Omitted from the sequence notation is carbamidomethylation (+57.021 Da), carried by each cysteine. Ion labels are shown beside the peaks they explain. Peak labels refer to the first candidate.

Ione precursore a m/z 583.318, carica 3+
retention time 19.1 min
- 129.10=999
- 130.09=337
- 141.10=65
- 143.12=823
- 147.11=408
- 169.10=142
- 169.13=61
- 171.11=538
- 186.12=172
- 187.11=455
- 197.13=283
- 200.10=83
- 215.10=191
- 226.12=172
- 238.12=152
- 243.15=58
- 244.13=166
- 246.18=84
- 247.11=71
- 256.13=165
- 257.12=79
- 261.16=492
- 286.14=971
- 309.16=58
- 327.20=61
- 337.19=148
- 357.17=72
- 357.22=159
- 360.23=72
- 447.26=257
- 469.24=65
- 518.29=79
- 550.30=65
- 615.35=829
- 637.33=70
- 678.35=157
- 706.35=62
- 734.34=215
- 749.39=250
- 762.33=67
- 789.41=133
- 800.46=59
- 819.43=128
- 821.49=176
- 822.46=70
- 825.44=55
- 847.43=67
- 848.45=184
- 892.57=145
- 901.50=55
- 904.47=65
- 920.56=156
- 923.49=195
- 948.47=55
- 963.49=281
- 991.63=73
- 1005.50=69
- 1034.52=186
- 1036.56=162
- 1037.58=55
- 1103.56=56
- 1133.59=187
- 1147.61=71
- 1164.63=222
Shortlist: none found
Measured neutral mass: 1746.932 Da

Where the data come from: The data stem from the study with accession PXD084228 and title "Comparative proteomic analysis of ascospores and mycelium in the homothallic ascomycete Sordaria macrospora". The sample was obtained from Sordaria macrospora. Conditions of this sample: genotype: wild type; medium: SWG medium. Proteins were proteolysed with trypsin. The instrument in this experiment was Q Exactive HF; ions were fragmented by HCD.